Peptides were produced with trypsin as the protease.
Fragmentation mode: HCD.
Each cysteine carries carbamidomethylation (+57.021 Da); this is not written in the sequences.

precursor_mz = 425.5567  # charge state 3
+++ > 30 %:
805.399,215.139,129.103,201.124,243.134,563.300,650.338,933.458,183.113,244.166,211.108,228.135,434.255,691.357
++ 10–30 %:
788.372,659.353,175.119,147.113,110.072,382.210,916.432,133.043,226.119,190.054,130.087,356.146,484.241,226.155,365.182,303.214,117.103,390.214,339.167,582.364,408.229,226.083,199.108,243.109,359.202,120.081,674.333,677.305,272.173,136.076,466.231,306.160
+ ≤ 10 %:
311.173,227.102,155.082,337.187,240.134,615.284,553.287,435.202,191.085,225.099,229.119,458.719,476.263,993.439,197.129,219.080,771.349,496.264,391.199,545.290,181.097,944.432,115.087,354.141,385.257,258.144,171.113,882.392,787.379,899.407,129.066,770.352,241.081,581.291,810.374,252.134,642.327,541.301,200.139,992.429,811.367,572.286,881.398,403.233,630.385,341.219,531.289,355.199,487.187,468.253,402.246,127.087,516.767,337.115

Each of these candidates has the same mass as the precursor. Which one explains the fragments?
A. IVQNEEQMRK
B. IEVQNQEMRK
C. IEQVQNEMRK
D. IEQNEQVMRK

Answer: B

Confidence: 99%
Peak assignments: y1-H2O = 129.103; y1-NH3 = 130.087; y1 = 147.113; a2 = 215.139; b2 = 243.134; y2 = 303.214; y3 = 434.255; y7-NH3++ = 458.719; y8++ = 516.767; y4-H2O = 545.290; y4 = 563.300; y9-H2O++ = 572.286; y9++ = 581.291; y5-NH3 = 674.333; y5 = 691.357; y6-NH3 = 788.372; y6 = 805.399; y7-NH3 = 916.432; y7 = 933.458
Likely interfering peptide: KPEEMPTACPGHSPR (4+, m/z 424.20): y1 = 175.119; b2 = 226.155; y2 = 272.173; b3 = 355.199; y3 = 359.202; b4 = 484.241; y4 = 496.264; y5 = 553.287; b5 = 615.284; y6 = 650.338; y7 = 810.374